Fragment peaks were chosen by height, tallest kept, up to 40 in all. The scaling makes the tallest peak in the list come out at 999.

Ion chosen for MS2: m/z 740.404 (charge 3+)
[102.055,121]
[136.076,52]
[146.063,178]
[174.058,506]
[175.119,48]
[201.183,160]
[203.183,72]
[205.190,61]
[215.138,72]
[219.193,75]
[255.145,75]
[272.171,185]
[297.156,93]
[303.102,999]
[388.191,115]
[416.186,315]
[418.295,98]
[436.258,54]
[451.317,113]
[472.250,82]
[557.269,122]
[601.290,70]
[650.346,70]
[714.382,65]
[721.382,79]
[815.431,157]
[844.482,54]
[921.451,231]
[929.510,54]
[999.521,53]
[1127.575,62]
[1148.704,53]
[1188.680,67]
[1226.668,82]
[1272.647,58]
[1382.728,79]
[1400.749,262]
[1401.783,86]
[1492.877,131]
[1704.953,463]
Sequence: [Acetyl]-MELVPDTSRPPLQYVK[iTRAQ8plex], 90%
Modifications: acetylation on the N-terminus and an iTRAQ 8-plex tag on K16
Calculated mass: 2218.1974 Da
Bonds covered: 7 of 15
Residues whose order the peaks leave open: P5-D6, T7-R9, P10-V15
Peak annotations:
m/z 451.317: y1
m/z 1148.704: y7
m/z 1492.877: y10
m/z 1704.953: y12
m/z 174.058: b1
m/z 303.102: b2
m/z 416.186: b3
m/z 844.482: y12-NH3++
m/z 146.063: a1
m/z 388.191: a3
m/z 436.258: internal PPLQ
m/z 557.269: internal PDTSR
m/z 102.055: imm. E
m/z 136.076: imm. Y

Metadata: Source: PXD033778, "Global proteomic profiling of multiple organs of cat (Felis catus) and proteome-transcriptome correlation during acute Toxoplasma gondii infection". Organism of origin: Felis catus. Sample conditions: time: 7 days post-infection. Protease used: trypsin. Run on TripleTOF 5600.